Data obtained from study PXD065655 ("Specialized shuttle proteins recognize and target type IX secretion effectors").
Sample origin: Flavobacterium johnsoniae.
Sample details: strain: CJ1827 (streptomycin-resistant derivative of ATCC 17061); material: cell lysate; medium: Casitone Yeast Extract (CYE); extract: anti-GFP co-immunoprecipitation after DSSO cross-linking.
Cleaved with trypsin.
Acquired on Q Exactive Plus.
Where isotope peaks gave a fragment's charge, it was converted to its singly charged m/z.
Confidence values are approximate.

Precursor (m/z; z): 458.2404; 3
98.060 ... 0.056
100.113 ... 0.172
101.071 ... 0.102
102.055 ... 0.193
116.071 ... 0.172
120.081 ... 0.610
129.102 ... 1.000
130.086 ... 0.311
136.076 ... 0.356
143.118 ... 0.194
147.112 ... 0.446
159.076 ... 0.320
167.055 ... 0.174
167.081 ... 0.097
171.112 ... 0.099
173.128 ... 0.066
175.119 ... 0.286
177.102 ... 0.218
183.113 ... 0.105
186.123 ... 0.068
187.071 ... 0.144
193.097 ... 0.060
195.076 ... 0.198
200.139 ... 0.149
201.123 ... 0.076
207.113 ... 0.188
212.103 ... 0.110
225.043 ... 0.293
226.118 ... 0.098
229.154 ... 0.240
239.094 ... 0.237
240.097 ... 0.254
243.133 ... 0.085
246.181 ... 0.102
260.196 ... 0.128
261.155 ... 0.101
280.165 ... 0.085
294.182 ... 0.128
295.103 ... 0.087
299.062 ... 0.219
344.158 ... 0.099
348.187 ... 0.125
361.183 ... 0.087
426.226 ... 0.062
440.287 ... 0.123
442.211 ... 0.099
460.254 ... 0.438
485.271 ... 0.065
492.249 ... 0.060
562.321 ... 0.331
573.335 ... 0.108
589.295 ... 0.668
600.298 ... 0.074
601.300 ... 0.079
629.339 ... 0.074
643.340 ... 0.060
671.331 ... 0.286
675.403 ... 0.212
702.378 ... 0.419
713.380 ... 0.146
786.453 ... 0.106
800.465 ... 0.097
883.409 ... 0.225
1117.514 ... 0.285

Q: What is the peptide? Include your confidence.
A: DAGKDIALEVE(cam)R (90%)

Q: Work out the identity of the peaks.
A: 102.055 immonium E, 159.076 a2, 175.119 y1, 187.071 b2, 344.158 y2-NH3, 361.183 y2, 460.254 y3, 589.295 y4, 600.298 b6, 629.339 y11++, 643.340 a7, 671.331 b7, 702.378 y5

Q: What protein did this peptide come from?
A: Tail-specific protease (BKM63_08145, A0A1J7CML4), residues 396 to 407 (shared; other genes: 1).

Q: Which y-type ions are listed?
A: y1, y2, y3, y4, y5 and y11.

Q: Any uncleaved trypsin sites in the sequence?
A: Cleavage was missed after K4, for a total of 1.

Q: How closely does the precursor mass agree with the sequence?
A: Since the calculated m/z is 458.2404, the error works out to 0.0 ppm.